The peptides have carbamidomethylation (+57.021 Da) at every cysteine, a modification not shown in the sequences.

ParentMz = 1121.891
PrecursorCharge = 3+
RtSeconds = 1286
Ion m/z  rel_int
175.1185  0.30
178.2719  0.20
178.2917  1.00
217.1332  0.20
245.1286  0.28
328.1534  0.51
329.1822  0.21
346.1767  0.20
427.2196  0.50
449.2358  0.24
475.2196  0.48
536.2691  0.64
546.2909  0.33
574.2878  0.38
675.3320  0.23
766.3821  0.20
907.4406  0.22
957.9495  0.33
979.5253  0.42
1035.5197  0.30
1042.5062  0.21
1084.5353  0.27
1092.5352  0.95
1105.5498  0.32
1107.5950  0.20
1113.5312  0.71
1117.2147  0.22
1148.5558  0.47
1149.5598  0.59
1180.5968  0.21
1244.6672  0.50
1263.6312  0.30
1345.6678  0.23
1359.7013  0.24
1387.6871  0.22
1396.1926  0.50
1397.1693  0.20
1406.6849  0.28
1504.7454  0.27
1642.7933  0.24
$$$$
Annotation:
y4 449.24
y5 +S 536.27
y7 +MV 766.38
y10 +PQT 1092.54
y11 +G 1149.56
y14 +VQQ 1504.75
y24^2+ 1263.63
b2 +FP 245.13
b3 +T 346.18
b4 +E 475.22
b5 +V 574.29
b6 +T 675.33
b10 1180.60
b19-17^2+ 1035.52
a2 217.13
a5 546.29
internal PTE 328.15
internal PTEV 427.22
Peptide call: FPTEVTYTLQPSATSVHVQQGPQTMVSSSQK
Confidence: probable, 90%
Also possible: nothing close
Modifications: none; Calculated monoisotopic mass: 3362.6453 Da; Matched intensity: 48%; Bond coverage: 13 of 30; From protein: Heat shock factor protein 5 (Hsf5, Q5ND04); Residues: 289-319; Protein's organism: Mus musculus; Precursor neutral mass: 3362.651 Da

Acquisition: The analysed material came from Mus musculus. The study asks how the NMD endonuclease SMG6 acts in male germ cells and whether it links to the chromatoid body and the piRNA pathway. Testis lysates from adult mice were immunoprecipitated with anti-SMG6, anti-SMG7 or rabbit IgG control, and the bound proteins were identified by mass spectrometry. Sample details: material: chromatoid body from testis; genotype: Smg6 germ-cell conditional knockout (Ngn3-Cre); extract: DDX4 immunoprecipitation (chromatoid body isolation). Enzymatic digestion was performed using trypsin. Spectra were recorded on LTQ Orbitrap Elite using HCD fragmentation.